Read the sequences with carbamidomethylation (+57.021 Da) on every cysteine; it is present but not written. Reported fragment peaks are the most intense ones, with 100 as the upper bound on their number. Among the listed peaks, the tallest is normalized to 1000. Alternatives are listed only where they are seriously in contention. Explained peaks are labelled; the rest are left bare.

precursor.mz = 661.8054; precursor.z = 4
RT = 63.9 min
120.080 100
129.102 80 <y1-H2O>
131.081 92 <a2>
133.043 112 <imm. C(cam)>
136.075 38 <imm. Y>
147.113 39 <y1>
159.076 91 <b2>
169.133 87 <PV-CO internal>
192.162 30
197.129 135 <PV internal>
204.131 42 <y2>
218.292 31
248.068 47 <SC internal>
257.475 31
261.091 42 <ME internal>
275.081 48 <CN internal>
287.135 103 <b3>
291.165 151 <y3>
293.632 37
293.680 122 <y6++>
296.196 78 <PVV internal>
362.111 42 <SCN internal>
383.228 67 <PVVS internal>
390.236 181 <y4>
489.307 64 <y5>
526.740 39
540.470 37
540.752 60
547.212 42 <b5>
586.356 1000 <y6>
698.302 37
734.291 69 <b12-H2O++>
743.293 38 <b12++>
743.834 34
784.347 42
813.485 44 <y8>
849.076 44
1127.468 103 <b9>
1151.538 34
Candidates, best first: {"SAQMEYCRTPCTVSCNIPVVSGK": "almost certain, 99%"}
PTMs: only the fixed ones; Calculated mass: 2643.1913 Da; Explained intensity: 84%; Cleavages seen: 12 of 22; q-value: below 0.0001; Protein match: Fibrinogen beta chain (FGB, P02675); Location: 217-239; Species: Homo sapiens; Termini: one end was not made by the enzyme

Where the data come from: Source organism: Homo sapiens. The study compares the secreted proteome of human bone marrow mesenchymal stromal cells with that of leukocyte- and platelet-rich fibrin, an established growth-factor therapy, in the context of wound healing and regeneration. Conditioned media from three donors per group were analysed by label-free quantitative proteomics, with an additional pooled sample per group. Conditions of this sample: material: L-PRF conditioned medium; extract: conditioned medium, 3 kDa ultrafiltration. The proteins underwent trypsin digestion. MS instrument: LTQ Orbitrap Elite | fragmentation: HCD.